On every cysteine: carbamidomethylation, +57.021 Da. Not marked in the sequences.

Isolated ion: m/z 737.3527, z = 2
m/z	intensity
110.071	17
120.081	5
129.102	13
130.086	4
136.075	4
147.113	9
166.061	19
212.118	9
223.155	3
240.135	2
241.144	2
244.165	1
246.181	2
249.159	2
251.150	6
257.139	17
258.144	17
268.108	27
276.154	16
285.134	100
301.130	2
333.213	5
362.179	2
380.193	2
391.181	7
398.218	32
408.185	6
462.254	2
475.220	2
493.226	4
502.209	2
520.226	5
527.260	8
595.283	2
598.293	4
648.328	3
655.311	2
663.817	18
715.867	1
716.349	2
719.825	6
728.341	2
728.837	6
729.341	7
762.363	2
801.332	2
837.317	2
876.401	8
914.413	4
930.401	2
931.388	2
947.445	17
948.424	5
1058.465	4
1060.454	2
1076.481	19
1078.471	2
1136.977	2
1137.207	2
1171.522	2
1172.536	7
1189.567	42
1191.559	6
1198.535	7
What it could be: {"FHLEANNKEDEK": "99%"}
Modifications: none
Bond coverage: 11 of 11
Organism: Homo sapiens
Peaks accounted for: b2+ (285.134), y10+ (1189.567), b3+ (398.218), y9+ (1076.481), y11++ (663.817), y2-H2O+ (258.144), a2+ (257.139), imm(H) (110.071), y8+ (947.445), y2+ (276.154), y1-H2O+ (129.102), y1+ (147.113), b4+ (527.260), y7+ (876.401), y10-NH3+ (1172.536), y3+ (391.181), b10+ (1198.535), p-NH3++ iso1 (729.341), p-NH3++ (728.837), int HL (251.150), y4+ (520.226), imm(F) (120.081), y1-NH3+ (130.086), b5+ (598.293), y9-H2O+ (1058.465), y5+ (648.328), int HL-CO (223.155), y6+ (762.363), y11-NH3++ (655.311), p-H2O++ (728.341), y8-NH3+ (930.401), int HLE-H2O (362.179), int HLE (380.193), y10++ (595.283), y4-H2O+ (502.209)

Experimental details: The biological material was derived from Homo sapiens. Sample conditions: strain: LoVo. Proteins were proteolysed with trypsin. Fragmentation mode: HCD.